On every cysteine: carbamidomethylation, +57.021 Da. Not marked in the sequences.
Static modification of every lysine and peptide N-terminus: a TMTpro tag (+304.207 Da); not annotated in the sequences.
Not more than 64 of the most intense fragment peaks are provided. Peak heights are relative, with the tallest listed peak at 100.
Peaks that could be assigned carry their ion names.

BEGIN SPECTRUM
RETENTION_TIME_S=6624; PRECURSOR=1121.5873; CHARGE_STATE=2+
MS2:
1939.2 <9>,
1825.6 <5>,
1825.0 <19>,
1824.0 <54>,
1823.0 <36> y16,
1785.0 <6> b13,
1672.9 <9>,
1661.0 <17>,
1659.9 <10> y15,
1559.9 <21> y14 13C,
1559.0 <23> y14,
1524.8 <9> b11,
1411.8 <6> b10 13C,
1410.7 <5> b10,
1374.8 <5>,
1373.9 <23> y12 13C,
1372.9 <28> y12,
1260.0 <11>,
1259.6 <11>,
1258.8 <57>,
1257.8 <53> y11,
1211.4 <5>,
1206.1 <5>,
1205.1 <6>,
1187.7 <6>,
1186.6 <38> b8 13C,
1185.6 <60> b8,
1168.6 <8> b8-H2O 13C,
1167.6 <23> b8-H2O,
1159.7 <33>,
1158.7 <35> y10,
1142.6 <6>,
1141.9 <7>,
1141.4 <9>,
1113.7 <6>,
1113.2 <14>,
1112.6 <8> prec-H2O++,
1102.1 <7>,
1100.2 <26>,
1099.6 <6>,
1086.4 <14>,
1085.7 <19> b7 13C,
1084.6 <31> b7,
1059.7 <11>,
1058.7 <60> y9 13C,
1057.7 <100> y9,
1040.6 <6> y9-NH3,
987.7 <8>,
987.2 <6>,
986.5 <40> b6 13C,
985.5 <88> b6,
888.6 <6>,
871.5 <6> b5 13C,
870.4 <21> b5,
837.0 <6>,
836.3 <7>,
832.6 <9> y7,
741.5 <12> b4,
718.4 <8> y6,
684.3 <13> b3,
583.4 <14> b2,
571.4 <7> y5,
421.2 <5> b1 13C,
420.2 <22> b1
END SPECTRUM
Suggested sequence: DYTGEDVTPQNFLAVLR - almost certain, 99%
PTMs: only the fixed ones; Precursor mass error: -0.1 ppm; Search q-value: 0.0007; Source protein: Legumain (LGMN, G7MZ11); Position in protein: 102-118; Neutral mass: 2241.160 Da

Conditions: organism=Macaca mulatta. Sample details: run type: fraction series; material: seminal fluid; mixed conditions: pre-THC, moderate THC, heavy THC and post-discontinuation samples plus pooled reference. For digestion, trypsin was used. Tandem mass spectra were obtained on Orbitrap Fusion. Fragments were measured at unit resolution, so match them within 0.5 m/z.